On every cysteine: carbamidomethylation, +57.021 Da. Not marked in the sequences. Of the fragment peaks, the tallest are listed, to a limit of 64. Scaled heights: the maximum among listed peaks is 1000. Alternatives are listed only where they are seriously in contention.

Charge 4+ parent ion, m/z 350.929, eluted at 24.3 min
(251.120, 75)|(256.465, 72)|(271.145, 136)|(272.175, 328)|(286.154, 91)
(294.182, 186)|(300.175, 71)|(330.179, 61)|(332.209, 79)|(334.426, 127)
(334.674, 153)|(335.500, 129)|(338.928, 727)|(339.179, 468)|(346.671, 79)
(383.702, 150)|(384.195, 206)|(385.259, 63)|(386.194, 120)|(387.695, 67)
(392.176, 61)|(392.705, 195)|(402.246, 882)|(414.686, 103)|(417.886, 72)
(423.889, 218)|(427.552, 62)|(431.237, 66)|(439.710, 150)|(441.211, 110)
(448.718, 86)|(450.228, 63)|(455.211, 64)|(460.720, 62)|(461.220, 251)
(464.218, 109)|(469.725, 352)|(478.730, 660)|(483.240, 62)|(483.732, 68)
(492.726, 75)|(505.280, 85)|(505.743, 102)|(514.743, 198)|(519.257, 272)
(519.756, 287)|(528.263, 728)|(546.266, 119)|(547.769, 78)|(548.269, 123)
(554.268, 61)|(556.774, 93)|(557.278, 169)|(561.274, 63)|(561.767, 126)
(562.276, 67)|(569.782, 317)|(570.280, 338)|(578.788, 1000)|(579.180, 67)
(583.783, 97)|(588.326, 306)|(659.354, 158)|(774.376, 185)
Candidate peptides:
  MLTVGDKIPNFK with a calcium ion in place of two protons (+37.947 Da); the site is not settled [90%]
Peak assignments: 294.18 -> y2+, 505.28 -> y4+, 478.73 -> y8++, 528.26 -> y9++, 578.79 -> y10++, 386.19 -> y10+++, 423.89 -> y11+++, 392.18 -> b7++, 448.72 -> b8++, 554.27 -> b10++, 441.21 -> y7-H2O++, 469.73 -> y8-H2O++, 519.26 -> y9-H2O++, 519.76 -> y9-NH3++, 569.78 -> y10-H2O++, 570.28 -> y10-NH3++, 439.71 -> b8-H2O++, 346.67 -> precursor-NH3++++

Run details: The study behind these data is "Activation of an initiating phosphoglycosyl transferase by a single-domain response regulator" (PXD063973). Source species: Myxococcus xanthus DK 1622. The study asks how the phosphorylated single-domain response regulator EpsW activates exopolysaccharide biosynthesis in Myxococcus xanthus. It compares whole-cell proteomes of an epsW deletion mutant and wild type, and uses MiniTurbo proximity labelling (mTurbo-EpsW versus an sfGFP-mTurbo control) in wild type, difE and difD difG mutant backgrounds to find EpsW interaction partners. Experimental condition: strain: DK1622 background; material: cells. Proteolysis: trypsin. Measured on Orbitrap Exploris 480 (HCD).